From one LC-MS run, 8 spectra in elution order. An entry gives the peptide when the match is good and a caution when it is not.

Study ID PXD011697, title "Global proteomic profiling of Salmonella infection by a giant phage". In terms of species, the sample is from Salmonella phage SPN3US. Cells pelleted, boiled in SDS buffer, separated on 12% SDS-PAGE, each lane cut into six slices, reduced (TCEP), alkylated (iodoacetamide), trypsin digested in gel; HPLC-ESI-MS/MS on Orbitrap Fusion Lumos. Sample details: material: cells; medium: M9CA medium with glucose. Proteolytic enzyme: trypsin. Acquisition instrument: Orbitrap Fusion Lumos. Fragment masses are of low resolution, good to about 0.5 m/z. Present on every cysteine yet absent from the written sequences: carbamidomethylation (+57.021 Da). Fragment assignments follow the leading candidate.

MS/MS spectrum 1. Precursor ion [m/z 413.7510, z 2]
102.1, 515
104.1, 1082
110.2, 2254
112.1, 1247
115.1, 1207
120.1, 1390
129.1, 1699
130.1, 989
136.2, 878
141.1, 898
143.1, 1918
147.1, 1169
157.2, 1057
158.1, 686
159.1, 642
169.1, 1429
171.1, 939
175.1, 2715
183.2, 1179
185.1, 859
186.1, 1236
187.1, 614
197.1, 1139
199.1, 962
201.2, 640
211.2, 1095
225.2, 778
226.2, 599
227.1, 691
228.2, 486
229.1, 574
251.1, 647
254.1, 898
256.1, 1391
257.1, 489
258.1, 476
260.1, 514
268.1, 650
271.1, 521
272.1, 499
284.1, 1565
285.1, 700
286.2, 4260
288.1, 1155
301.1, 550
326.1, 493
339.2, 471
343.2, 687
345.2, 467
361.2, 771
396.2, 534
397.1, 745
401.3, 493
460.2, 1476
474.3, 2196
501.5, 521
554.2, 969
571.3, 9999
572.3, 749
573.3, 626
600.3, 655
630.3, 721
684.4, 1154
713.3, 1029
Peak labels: 143.1 b2; 157.2 y1-18; 175.1 y1; 256.1 b3; 271.1 y2-17; 286.2 y4^2+; 288.1 y2; 474.3 y3; 554.2 y4-17; 571.3 y4; 572.3 y4 13C; 684.4 y5
Assignment: AALPWLR
Confidence: high, 99%
Next best: none found
Monoisotopic mass: 825.4861 Da
Share of listed intensity explained: 39%
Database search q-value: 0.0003

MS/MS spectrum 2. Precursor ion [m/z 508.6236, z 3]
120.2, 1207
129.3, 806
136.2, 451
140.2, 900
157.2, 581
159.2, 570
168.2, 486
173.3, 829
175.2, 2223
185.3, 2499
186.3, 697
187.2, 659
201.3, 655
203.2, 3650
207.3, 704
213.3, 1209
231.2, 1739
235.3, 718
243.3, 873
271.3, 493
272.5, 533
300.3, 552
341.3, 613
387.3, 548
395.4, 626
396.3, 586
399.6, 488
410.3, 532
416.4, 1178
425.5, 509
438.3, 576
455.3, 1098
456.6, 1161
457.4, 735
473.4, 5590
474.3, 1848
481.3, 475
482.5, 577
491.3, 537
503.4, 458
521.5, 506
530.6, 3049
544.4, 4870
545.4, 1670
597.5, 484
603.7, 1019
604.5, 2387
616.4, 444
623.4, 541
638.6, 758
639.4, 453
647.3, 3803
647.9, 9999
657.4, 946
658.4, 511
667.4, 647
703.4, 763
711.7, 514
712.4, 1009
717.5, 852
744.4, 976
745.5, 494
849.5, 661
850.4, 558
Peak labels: 175.2 y1; 185.3 a2; 213.3 b2; 416.4 y4; 438.3 b4-17; 455.3 b4; 473.4 y5; 474.3 y5 13C; 544.4 y6; 545.4 y6 13C; 657.4 y7; 658.4 y7 13C; 667.4 b6; 744.4 y8; 745.5 y8 13C
Assignment: VIQNPDLSLAGGAIR
Confidence: high, 99%
Next best: none found
Monoisotopic mass: 1522.8467 Da
Share of listed intensity explained: 33%
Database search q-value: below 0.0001

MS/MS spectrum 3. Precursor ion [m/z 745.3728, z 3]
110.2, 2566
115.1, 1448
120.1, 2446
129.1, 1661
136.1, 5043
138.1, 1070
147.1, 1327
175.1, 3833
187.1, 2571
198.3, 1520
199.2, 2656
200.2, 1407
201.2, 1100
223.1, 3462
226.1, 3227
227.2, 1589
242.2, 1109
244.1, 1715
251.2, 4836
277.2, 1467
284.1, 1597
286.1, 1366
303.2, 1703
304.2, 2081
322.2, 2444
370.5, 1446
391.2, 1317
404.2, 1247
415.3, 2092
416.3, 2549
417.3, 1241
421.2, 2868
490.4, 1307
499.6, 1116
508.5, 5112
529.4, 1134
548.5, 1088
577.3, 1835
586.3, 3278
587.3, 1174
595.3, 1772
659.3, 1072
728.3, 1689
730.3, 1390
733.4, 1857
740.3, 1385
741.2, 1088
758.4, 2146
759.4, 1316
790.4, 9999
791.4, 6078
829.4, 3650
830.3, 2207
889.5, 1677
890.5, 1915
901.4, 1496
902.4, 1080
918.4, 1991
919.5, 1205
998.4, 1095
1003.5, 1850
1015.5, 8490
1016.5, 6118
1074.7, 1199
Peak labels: 120.1 imm. F; 136.1 imm. Y; 175.1 y1; 223.1 a2; 251.2 b2; 286.1 y2-17; 303.2 y2; 322.2 b3; 415.3 b8^2+; 416.3 y3; 421.2 b4; 508.5 y9^2+; 529.4 y4; 577.3 b6-18; 586.3 y5; 587.3 y5 13C; 595.3 b6; 733.4 y6; 758.4 b7; 759.4 b7 13C; 790.4 y7; 791.4 y7 13C; 829.4 b8; 830.3 b8 13C; 918.4 y8; 919.5 y8 13C; 1015.5 y9; 1016.5 y9 13C
Assignment: HLAVSSYAM(+15.99)ENPQGFGLLQR
Confidence: high, 99%
Next best: none found
Monoisotopic mass: 2233.0950 Da
Share of listed intensity explained: 62%
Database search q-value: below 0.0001

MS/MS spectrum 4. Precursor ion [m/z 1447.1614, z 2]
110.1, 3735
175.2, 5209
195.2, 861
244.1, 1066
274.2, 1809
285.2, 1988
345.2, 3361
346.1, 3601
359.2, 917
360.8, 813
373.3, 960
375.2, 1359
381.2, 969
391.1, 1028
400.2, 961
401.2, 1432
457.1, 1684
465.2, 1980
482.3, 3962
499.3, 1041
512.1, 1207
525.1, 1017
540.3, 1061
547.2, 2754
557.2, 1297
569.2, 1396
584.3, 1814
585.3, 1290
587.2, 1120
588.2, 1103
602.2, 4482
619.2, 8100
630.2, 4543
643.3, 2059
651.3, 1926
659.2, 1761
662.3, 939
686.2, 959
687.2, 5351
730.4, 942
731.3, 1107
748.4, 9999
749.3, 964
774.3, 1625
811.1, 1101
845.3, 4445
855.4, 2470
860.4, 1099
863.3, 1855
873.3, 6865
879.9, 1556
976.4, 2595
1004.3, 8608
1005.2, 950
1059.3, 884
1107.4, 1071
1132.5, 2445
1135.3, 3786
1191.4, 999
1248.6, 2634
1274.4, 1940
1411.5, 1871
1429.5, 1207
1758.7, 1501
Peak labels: 110.1 imm. H; 175.2 y1; 274.2 y2; 345.2 y3; 346.1 b3; 465.2 y4-17 or a4; 482.3 y4; 602.2 a5 or y5-17; 619.2 y5; 630.2 b5; 659.2 a6; 687.2 b6; 730.4 y6-18; 731.3 y6-17; 748.4 y6; 749.3 y6 13C; 845.3 a7 or y7-18; 855.4 b7-18; 863.3 y7; 873.3 b7; 879.9 y15^2+; 976.4 y8; 1004.3 b8; 1005.2 b8 13C; 1107.4 a9; 1132.5 y19^2+; 1135.3 b9; 1191.4 y10; 1248.6 y11; 1411.5 y12; 1758.7 y15
Assignment: MVDFHGWMMPLHYGSQLDEHHAVR
Confidence: high, 99%
Next best: none found
Monoisotopic mass: 2892.3047 Da
Share of listed intensity explained: 71%
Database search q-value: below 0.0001

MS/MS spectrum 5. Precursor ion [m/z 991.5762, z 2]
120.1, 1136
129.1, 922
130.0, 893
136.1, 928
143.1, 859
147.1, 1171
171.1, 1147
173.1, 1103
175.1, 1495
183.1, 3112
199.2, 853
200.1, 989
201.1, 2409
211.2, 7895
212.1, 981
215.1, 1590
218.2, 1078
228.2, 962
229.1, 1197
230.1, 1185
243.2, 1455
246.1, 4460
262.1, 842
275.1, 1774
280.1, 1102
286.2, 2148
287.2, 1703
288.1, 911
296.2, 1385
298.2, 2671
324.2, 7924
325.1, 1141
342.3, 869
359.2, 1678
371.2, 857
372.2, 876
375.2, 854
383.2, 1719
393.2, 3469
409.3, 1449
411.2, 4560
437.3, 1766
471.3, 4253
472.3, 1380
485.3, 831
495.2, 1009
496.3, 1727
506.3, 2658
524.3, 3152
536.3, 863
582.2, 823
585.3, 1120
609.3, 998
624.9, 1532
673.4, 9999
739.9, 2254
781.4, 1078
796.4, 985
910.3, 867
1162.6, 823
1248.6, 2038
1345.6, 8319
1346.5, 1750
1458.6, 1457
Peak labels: 173.1 a2; 175.1 y1; 183.1 b2-18; 201.1 b2; 280.1 b3-18; 298.2 b3; 383.2 a4; 393.2 b4-18; 411.2 b4; 496.3 a5; 506.3 b5-18; 524.3 b5; 609.3 a6; 624.9 y10^2+; 673.4 y11^2+; 781.4 y6; 910.3 y7; 1248.6 y10; 1345.6 y11; 1346.5 y11 13C; 1458.6 y12
Assignment: SLPLILPPLQEQHEIVR
Confidence: high, 99%
Next best: none found
Monoisotopic mass: 1981.1360 Da
Share of listed intensity explained: 45%
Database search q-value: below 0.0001

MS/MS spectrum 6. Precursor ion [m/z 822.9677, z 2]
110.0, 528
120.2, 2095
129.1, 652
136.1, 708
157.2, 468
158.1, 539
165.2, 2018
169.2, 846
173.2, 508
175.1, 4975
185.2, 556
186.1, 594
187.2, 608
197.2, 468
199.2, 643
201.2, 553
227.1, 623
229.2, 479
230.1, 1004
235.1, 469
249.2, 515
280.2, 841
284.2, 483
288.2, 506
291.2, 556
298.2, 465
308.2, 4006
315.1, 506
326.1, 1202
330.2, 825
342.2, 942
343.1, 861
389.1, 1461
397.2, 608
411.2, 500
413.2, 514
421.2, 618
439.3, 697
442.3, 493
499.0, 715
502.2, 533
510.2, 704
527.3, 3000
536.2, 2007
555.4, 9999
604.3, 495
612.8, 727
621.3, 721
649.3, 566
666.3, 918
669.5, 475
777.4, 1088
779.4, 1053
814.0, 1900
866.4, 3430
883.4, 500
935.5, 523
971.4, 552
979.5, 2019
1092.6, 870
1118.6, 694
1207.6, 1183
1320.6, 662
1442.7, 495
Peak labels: 157.2 y1-18; 158.1 y1-17; 175.1 y1; 280.2 a2; 288.2 y2; 308.2 b2; 342.2 y3-17; 413.2 y4-17; 421.2 b3; 442.3 y8^2+; 499.0 y9^2+; 510.2 y5-17; 527.3 y5; 536.2 b4; 555.4 y10^2+; 621.3 a5; 649.3 b5; 666.3 y6-17; 669.5 y12^2+; 779.4 y7-17; 814.0 parent-18^2+; 866.4 y8-17; 883.4 y8; 979.5 y9-17; 1092.6 y10-17; 1118.6 b9; 1207.6 y11-17
Assignment: FCLDLLSLRPAAIR
Confidence: high, 99%
Next best: none found
Monoisotopic mass: 1643.9181 Da
Share of listed intensity explained: 62%
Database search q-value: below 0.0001

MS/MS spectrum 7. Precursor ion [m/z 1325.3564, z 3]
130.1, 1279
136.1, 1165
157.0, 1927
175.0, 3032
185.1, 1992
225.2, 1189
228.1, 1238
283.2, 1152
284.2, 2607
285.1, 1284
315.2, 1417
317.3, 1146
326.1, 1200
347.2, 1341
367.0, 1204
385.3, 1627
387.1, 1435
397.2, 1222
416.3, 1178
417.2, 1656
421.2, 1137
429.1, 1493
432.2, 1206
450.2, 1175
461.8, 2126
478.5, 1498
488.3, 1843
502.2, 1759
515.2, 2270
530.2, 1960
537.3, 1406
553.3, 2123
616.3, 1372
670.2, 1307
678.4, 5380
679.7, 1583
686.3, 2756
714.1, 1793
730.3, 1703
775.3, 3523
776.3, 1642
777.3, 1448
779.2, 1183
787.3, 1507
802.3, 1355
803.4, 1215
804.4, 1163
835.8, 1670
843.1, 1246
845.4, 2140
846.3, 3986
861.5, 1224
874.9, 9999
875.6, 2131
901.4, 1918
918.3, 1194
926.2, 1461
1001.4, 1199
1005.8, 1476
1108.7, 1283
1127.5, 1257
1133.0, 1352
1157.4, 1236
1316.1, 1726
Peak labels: 130.1 y1-17; 136.1 imm. Y; 185.1 b2; 284.2 y2 or b3; 385.3 b4; 678.4 y6; 1127.5 a11
Assignment: AIVTNDSGLM(+15.99)HVAAALDRPLVALYGPSSPDFTPPLSHK
Confidence: low, 60%
Next best: none found

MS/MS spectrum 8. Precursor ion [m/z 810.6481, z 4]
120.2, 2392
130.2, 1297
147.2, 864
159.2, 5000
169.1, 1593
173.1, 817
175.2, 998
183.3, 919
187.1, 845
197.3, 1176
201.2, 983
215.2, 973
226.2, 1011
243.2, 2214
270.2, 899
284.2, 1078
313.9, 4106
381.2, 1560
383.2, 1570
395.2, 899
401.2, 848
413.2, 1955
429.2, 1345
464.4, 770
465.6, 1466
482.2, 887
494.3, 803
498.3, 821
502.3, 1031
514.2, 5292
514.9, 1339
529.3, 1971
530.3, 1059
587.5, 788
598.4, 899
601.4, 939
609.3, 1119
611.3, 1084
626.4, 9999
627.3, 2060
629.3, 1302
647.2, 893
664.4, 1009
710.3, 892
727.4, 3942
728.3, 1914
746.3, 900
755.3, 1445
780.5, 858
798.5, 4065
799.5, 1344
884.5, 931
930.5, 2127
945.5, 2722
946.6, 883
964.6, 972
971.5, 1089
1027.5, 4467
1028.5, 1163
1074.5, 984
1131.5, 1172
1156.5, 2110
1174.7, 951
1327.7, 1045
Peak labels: 120.2 imm. F; 159.2 imm. W; 173.1 a2; 175.2 y1; 201.2 b2; 284.2 b3-18; 313.9 y5^2+; 413.2 b4-18; 464.4 y8-18^2+; 529.3 y4; 609.3 y5-17; 626.4 y5; 627.3 y5 13C; 629.3 b6-18; 647.2 b6; 664.4 y11^2+; 727.4 y6; 746.3 b7; 780.5 y7-18; 798.5 y7; 799.5 y7 13C; 945.5 y8; 946.6 y8 13C; 1027.5 y18^2+; 1074.5 b10; 1131.5 y9; 1327.7 y11
Assignment: EATESEVEQALQNAVNQAPVWFATPPQER
Confidence: fairly high, 90%
Next best: none found
Monoisotopic mass: 3238.5531 Da
Share of listed intensity explained: 55%
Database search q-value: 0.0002